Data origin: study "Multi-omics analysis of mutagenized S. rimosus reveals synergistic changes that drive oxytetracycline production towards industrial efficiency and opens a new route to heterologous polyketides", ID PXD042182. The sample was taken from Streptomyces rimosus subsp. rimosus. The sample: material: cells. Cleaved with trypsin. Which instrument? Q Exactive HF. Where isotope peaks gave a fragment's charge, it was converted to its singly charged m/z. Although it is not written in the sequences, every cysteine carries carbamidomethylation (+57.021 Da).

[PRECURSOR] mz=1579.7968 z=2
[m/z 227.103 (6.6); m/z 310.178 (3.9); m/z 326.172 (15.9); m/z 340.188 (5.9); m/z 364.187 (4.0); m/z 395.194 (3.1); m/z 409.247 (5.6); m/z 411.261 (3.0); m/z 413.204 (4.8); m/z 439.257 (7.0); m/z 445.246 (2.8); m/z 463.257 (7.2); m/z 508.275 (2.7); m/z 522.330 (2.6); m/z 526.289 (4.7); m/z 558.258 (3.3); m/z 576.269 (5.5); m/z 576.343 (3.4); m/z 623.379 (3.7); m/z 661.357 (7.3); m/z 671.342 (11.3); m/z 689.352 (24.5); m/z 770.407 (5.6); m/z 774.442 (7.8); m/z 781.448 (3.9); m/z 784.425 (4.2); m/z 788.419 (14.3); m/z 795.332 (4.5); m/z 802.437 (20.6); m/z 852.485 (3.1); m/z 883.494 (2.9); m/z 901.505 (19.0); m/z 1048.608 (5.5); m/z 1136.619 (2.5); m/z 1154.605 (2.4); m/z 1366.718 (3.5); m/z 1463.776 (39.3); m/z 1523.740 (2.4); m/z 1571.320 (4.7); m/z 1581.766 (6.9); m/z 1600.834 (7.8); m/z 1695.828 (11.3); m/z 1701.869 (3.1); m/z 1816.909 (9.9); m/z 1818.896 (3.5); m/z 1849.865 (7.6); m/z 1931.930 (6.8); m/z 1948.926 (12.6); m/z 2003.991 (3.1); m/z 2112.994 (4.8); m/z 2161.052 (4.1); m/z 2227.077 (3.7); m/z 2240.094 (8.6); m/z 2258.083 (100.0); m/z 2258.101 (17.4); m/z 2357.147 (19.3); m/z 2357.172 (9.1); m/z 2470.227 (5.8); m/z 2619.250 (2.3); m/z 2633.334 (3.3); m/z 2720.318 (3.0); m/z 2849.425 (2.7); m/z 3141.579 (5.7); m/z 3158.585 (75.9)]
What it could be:
1. LPEVSYIVPSAADSEHPGSSSPVASATIVYK (very strong)
Formula: C141H220N34O48; Calculated mass: 3157.5819 Da; Error: -0.9 ppm; Explained intensity: 63%; Cleavages seen: 19 of 30; Source protein: phospholipase C (plcN2, A0ABY3YY99); Protein positions: 342-372; Taxon: Streptomyces rimosus
Identified fragments: y(2) (310.178) | y(3) (409.247) | y(4) (522.330) | y(5) (623.379) | y(7) (781.448) | y(8) (852.485) | y(10) (1048.608) | y(14) (1366.718) | y(15) (1463.776) | y(16) (1600.834) | y(18) (1816.909) | y(19) (1931.930) | y(22) (2161.052) | y(23) (2258.101) | y(24) (2357.172) | y(26) (2633.334) | b(3) (340.188) | b(4) (439.257) | b(5) (526.289) | b(6) (689.352) | b(7) (802.437) | b(8) (901.505) | b(16) (1695.828) | b(29) (2849.425) | y(23)-H2O (2240.094) | b(5)-H2O (508.275) | b(6)-H2O (671.342) | b(7)-H2O (784.425) | b(8)-H2O (883.494) | b(27)-H2O (2619.250) | a(4) (411.261) | a(6) (661.357) | a(7) (774.442) | precursor (3158.585) | int PE (227.103) | int PEV (326.172) | int SYI (364.187) | int PEVS (413.204) | int VSYI (463.257) | int PEVSY (576.269)